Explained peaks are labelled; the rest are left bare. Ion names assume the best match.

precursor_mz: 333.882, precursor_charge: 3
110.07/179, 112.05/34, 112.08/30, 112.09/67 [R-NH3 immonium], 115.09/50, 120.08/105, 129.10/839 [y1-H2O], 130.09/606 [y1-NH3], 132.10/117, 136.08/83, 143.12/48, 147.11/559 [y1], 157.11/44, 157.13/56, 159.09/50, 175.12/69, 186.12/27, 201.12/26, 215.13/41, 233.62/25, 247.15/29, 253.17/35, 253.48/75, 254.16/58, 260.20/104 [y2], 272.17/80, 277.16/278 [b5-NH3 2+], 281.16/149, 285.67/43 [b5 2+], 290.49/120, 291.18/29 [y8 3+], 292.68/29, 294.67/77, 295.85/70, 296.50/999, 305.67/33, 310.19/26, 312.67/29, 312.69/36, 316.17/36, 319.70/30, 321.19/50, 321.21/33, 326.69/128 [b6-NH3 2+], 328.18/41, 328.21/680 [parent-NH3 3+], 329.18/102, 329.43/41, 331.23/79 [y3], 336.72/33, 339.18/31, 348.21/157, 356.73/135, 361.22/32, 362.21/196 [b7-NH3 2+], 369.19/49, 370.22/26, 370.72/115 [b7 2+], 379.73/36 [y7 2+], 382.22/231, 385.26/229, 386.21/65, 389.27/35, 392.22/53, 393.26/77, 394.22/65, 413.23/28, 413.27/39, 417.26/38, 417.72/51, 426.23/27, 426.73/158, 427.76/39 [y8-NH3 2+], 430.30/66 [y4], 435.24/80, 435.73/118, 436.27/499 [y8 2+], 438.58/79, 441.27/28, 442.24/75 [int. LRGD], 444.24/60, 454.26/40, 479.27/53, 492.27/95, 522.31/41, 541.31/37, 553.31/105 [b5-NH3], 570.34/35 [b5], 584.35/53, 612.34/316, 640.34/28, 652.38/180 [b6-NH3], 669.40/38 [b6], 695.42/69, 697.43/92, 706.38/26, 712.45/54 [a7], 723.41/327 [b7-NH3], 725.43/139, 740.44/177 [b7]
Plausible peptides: {"KLRGDVAIK": "98%"}
Molecular formula: C44H82N14O12
Intensity explained: 47%
Bond coverage: 6 of 8
From protein: Arfaptin-2 (ARFIP2, P53365)
Protein's organism: Homo sapiens
Measured neutral mass: 998.624 Da
Order not shown by the fragments: R3-D5

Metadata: The analysed material came from Homo sapiens. Experimental condition: strain: LP-1; material: cell line MHC class I immunopeptides; extract: 35% acetonitrile C18 elution. The samples were not digested with a protease. MS instrument: Q Exactive | fragmentation: HCD.